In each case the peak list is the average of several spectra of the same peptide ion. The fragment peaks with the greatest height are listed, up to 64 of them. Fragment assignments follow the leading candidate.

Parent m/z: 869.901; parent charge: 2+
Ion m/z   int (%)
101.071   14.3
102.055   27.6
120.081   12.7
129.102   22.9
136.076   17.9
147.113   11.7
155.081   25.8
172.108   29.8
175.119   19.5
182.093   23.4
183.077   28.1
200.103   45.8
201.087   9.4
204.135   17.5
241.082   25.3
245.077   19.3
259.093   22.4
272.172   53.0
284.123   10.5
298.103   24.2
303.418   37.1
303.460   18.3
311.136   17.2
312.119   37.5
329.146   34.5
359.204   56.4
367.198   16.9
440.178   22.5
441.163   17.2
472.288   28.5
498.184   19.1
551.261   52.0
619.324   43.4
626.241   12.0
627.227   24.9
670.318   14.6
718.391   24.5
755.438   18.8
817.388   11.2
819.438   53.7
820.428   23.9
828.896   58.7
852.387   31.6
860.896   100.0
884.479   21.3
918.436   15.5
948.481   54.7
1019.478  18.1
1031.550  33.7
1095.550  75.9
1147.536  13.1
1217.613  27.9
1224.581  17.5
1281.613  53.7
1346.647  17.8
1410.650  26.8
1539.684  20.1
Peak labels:
ion	m/z
y1	175.119
y2	272.172
y3	359.204
y4	472.288
y5	619.324
y6	718.391
y7	819.438
y8	948.481
y9	1095.550
y11	1281.613
y12	1410.650
b2	200.103
b3	329.146
y7-CH4SO	755.438
y8-CH4SO	884.479
y9-CH4SO	1031.550
y11-CH4SO	1217.613
y12-CH4SO	1346.647
b2-H2O	182.093
b2-NH3	183.077
b3-H2O	311.136
b3-NH3	312.119
b4-H2O	440.178
b4-NH3	441.163
b5-NH3	498.184
b6-H2O	626.241
b6-NH3	627.227
a1	101.071
a2	172.108
precursor-H2O^2	860.896
internal-AE	201.087
internal-EE-H2O	241.082
internal-EE	259.093
Imm-E	102.055
Imm-F	120.081
y7 isotope	820.428
Plausible peptides:
- QAEEGEFETVM[Oxidation]LSPR - 99%
Modified residues: oxidation on M11
Monoisotopic mass: 1737.7880 Da
Intensity explained: 71%
Backbone bonds with an ion: 12 of 14
Stretches of unproven order: Q1-A2, G5-E6

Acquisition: Species: Escherichia coli. Peptide fragmentation: HCD.